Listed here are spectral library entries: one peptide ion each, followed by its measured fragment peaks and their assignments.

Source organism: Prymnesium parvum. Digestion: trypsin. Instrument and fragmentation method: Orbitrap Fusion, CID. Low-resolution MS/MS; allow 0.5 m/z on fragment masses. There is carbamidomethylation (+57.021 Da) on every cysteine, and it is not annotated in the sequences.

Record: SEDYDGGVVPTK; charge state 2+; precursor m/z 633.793
189.1 4 a2
217.1 10 b2
248.2 5 y2
310.7 9
311.2 5
327.3 5 y3-H2O
332.1 11 b3
333.1 7
345.3 100 y3
346.2 44
361.2 10
444.3 36 y4
445.3 17
446.3 4
467.2 6 a4
495.2 10 b4
496.1 4 b4 isotope
541.3 8
550.9 4
591.4 5
599.2 4
602.3 5
610.1 5 b5
611.2 7
612.5 6
616.3 12
617.0 7
617.4 7
618.3 6
620.3 41
620.8 5
621.3 25
622.3 13
622.8 8
623.3 5
624.9 5 precursor-H2O^2+
625.3 18
625.8 23
626.3 6
627.5 4
657.4 10 y7
658.5 13
772.4 4 y8
773.4 9
774.4 5
805.3 8 b8-H2O
806.4 6
823.2 9 b8
824.3 25
825.3 6
904.4 7 b9-H2O
905.5 24
906.3 5
922.4 22 b9
923.4 61
924.4 14
935.6 5 y9
936.5 9
994.5 7
1050.6 4 y10
1051.6 35
1052.5 13
1100.6 4
1121.6 6
Estimated confidence: confident, 99%

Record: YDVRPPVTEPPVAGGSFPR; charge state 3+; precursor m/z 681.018
294.1 2
365.3 3
400.2 3
419.2 3
444.1 2
492.8 100 y10^2+
493.2 24
493.6 2
506.0 2
520.2 5
529.3 9 b9^2+
534.4 5 b4
551.3 3
563.3 9 y5
577.8 12 b10^2+
578.3 3
588.7 3
595.2 2
607.9 3 y12^2+
619.3 2
620.3 20 y6
621.5 3
626.2 2
627.8 2
628.5 2
648.2 2
658.2 2
660.5 2
663.2 3
664.2 2
665.9 2
669.1 4
671.8 7
672.4 12
675.9 3 b12^2+
691.4 9 y7
692.3 3 y7 isotope
711.4 20 b13^2+ or b6-NH3
712.0 7
739.9 2 b14^2+
754.3 2
755.0 3
772.4 3 y8-H2O
776.5 2
777.2 2
779.5 2
811.9 2
827.4 5 b7
839.6 2
857.3 2
881.9 3
882.4 5
883.0 6
883.4 2
887.5 19 y9
888.5 5 y9 isotope
906.4 5
915.4 7
928.4 4 b8
984.6 17 y10
985.6 6 y10 isotope
1057.6 66 b9
1058.3 6
1058.7 9
Estimated confidence: confident, 99%

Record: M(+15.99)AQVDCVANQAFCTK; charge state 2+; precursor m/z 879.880
347.0 21 b3
390.4 17
408.2 60 y3
446.1 23 b4
452.1 10
555.4 100 y4
561.3 27 b5
568.3 11
614.4 12
626.3 52 y5
627.3 23 y5 isotope
628.8 16
655.6 16
694.7 12
701.4 17
729.4 14
737.3 10 y6-NH3
754.0 11
754.5 30 y6
761.3 13
803.6 10
808.4 21
820.4 31 b7
821.2 11
825.4 19
826.5 22
833.7 17
836.5 10
844.5 10
846.8 11
848.0 31
848.4 19
852.7 13
862.1 40
862.6 32
863.0 17
868.3 44 y7
868.7 20
869.6 37
870.9 40 precursor-H2O^2+
871.4 63
922.3 15
939.4 98 y8
940.0 16
940.5 31
989.7 10
1000.9 15
1116.3 12 b10-NH3
1133.3 12
1133.7 26 b10
1134.5 28
1187.6 16 b11-NH3
1198.6 60 y10
1199.6 23 y10 isotope
1204.5 19 b11
1233.7 14
1313.6 62 y11
1314.6 36 y11 isotope
1351.7 30 b12
1352.6 21 b12 isotope
1412.7 26 y12
1413.6 49
1495.9 12
1612.7 18 b14
Estimated confidence: confident, 99%

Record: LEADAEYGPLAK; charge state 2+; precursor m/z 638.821
215.1 6 a2
217.1 4
235.2 27
243.1 14 b2
251.1 4
263.1 25
314.1 4 b3
388.3 4
426.2 10
428.3 11 y4
429.3 7
430.2 11
485.3 17 y5
500.2 7 b5
501.2 8
502.3 6
514.2 5
518.3 4
551.7 6
559.8 5
589.2 4
593.2 6
595.4 6
607.2 4
621.3 8
622.3 4
629.3 10 b6
629.7 17
630.3 35 precursor-H2O^2+
630.9 6
648.5 15 y6
680.3 7
695.8 14
696.3 8
732.3 4
745.4 22
745.9 10
751.4 7
760.5 6
777.4 12 y7
780.6 5
781.1 18
792.4 7 b7
817.3 4
818.4 6
819.4 4
826.9 100
827.4 69
848.4 10 y8
849.4 11 b8
861.4 10
880.4 6
890.4 6
908.5 10
909.0 6
963.5 8 y9
990.6 4
1003.5 4
1018.4 5
1027.5 9
1034.5 30 y10
1035.4 13 y10 isotope
1061.6 8
1131.5 6
Estimated confidence: confident, 99%

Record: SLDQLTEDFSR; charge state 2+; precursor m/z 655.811
201.1 10 b2
227.2 13
244.0 12
258.2 9
262.3 11 y2
286.2 10
316.2 7 b3
357.1 7
389.3 8
409.1 13 y3
409.5 8
417.4 7
444.2 8 b4
458.2 7
503.2 6
504.2 12
522.1 7
524.3 36 y4
526.3 11
529.3 6 a5
539.2 8
539.6 6
540.3 10 b5-NH3
547.2 8
556.5 7
557.4 38 b5
567.4 7
574.5 9
580.1 7
623.7 6
624.4 7
638.4 12
641.5 6 b6-NH3
642.2 6
643.4 7
643.8 9
646.9 39 precursor-H2O^2+
647.4 32
647.8 7
720.4 7
754.4 71 y6
755.1 6
755.5 15
769.5 6 b7-H2O
788.3 7
789.5 6
790.4 13
790.8 6
791.3 12
813.3 7
813.9 16
861.3 7
867.4 33 y7
868.4 9 y7 isotope
869.4 16
870.3 100
940.3 7
940.6 11
954.4 6
995.6 11 y8
1025.5 28
1026.3 10
1039.4 6
1110.5 21 y9
Estimated confidence: confident, 99%

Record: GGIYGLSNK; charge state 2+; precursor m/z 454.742
136.2 2
147.3 2
200.2 6 a3
228.2 28 b3
244.3 2
261.3 5 y2
313.3 3
315.3 5
315.9 2
323.3 10
323.9 5
330.3 3
331.3 10
336.2 2
341.3 6 y6^2+
344.9 2
346.3 4
348.3 25 y3
349.7 2
350.2 8
350.8 3
358.4 1
358.8 44
359.3 22
363.3 20 a4
366.8 2
374.4 3
383.3 4
383.8 2
391.2 30 b4
397.8 24 y7^2+
398.3 1
420.3 8 a5
426.3 2
432.3 6
437.3 4
442.8 8
445.3 23
445.9 41 precursor-H2O^2+
448.3 4 b5
448.7 3
461.3 11 y4
501.3 3 y5-NH3
517.3 3
517.9 2
518.4 79 y5
533.4 6 a6
543.3 3 b6-H2O
561.3 34 b6
629.3 2
630.3 2
645.4 25
646.3 13
647.3 2
648.3 5 b7
664.4 5 y6-NH3
681.4 100 y6
716.4 4
717.4 2
732.4 2
744.4 1
762.4 2 b8
765.4 2
794.5 2
Estimated confidence: confident, 99%